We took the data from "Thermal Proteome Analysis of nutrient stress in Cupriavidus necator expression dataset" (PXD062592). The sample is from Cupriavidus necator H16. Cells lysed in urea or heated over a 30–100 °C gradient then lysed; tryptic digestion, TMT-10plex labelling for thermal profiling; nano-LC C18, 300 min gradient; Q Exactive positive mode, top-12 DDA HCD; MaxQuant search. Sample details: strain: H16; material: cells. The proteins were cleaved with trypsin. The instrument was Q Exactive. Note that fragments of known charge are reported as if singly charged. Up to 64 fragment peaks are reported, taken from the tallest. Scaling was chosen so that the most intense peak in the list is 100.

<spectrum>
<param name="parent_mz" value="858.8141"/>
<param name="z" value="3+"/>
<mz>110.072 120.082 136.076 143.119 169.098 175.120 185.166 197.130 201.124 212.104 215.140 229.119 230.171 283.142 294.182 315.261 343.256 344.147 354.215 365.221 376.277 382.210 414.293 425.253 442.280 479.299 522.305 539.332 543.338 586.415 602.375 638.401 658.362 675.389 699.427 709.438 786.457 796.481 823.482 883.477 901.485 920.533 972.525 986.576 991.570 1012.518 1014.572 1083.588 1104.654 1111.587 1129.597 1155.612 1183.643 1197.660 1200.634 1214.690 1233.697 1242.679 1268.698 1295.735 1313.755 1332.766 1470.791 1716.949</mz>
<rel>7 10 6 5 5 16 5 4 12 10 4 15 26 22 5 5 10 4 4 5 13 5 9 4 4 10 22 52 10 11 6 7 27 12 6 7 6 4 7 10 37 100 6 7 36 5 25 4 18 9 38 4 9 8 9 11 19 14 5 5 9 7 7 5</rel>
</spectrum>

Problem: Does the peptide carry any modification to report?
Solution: Yes, the peptide bears a TMT 6/10/11-plex tag on K5.

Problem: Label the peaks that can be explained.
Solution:
int(AP)	169.098
y1+	175.120
int(VP)	197.130
int(DL-CO)	201.124
int(PN)	212.104
int(DL)	229.119
whole tag	230.171
int(APN)	283.142
int(VPP)	294.182
int(DLD)	344.147
int(AVPP)	365.221
int(PNAV)	382.210
y4-NH3+	425.253
y4+	442.280
y5-NH3+	522.305
y5+	539.332
y6+	638.401
y7+	709.438
b5+	786.457
y8+	823.482
b6-H2O+	883.477
b6+	901.485
y9+	920.533
a7+	986.576
y10+	991.570
b7+	1014.572
y11+	1104.654
b8-H2O+	1111.587
b8+	1129.597
a9+	1214.690
y12+	1233.697
b9+	1242.679
y13+	1332.766
b11+	1470.791

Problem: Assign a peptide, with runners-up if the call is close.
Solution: LAEDK(tmt)DLDLVEIAPNAVPPVAR (0.99)

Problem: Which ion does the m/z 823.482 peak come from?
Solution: mz=823.482; ion=y8+; description=the last 8 residues (NAVPPVAR), charge 1+

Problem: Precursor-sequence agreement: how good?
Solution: Expected m/z 858.8162; deviation -2.4 ppm.